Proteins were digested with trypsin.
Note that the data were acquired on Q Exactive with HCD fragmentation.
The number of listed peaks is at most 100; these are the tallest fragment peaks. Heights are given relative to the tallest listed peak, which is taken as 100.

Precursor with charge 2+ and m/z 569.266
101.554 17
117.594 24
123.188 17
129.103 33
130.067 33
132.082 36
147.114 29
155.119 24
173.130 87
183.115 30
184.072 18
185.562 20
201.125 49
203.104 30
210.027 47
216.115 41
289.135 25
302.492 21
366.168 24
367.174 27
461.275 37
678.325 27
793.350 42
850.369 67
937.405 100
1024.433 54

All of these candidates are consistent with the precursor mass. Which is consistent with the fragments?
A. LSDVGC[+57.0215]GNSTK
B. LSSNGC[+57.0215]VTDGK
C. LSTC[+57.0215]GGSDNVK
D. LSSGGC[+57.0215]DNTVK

D fits best. b and y ion matches: 4 for A, 5 for B, 4 for C and 7 for D.

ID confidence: 99%
Peak labels: y1 at 147.114 | y4 at 461.275 | y7 at 793.350 | y8 at 850.369 | y9 at 937.405 | y10 at 1024.433 | b2 at 201.125 | y1-H2O at 129.103 | b2-H2O at 183.115 | a2 at 173.130